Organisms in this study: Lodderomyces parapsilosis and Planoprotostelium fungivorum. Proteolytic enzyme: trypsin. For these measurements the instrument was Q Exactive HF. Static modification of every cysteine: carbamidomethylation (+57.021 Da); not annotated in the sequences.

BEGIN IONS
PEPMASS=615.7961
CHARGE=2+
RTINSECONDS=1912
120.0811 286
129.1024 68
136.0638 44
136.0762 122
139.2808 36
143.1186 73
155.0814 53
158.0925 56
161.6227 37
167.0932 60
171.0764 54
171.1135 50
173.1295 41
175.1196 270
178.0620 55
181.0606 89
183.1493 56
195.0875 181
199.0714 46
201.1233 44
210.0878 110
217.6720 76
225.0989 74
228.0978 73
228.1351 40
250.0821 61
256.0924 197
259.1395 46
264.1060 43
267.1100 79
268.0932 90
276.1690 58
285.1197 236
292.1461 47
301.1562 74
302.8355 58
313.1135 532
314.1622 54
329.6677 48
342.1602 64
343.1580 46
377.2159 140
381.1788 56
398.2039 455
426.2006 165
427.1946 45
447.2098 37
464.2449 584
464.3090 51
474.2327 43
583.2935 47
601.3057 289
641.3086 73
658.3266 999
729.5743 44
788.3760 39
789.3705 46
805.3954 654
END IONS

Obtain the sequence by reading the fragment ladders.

Precursor (2+) at m/z 615.7961: neutral mass 1229.578 Da.

y series, C-terminal residue first, counted from water plus a proton (19.018):
y1 175.1196: +156.1018 = R
y2 276.1690: +101.0494 = T
y3 377.2159: +101.0469 = T
y4 464.2449: +87.0290 = S
y5 601.3057: +137.0608 = H
y6 658.3266: +57.0209 = G
y7 805.3954: +147.0688 = F
MH+ exceeds the last y ion by 425.19, corresponding to a gap, not read here

b series, read from the N-terminus, beginning at a proton (1.007):
b ion 199.0714: +198.0641 = a gap, not read here
b ion 256.0924: +57.0210 = G
b ion 313.1135: +57.0211 = G
b ion 426.2006: +113.0871 = L/I

Sequence with mass gaps: (198.0641 Da)GGLFGHSTTR. Leu and Ile weigh the same, so both are written L.

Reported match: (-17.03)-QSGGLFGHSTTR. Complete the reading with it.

198.0641: (-17.03)-QS, 198.064 by calculation
The whole peptide comes to 1229.579 Da, against 1229.578 measured.

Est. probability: 99%
Peaks accounted for:
175.1196	y1 +R
276.1690	y2 +T
377.2159	y3 +T
464.2449	y4 +S
601.3057	y5 +H
658.3266	y6 +G
329.6677	y6++
805.3954	y7 +F
199.0714	b2 +(-17.03)-QS
256.0924	b3 +G
313.1135	b4 +G
426.2006	b5 +L
158.0925	y1-NH3
259.1395	y2-NH3
583.2935	y5-H2O
641.3086	y6-NH3
788.3760	y7-NH3
181.0606	b2-H2O
171.0764	a2
228.0978	a3
285.1197	a4
398.2039	a5
143.1186	GL-CO internal
167.0932	GH-CO internal
171.1135	GL internal
195.0875	GH internal
225.0989	HS internal
228.1351	GGL internal
427.1946	HSTT internal
120.0811	F immonium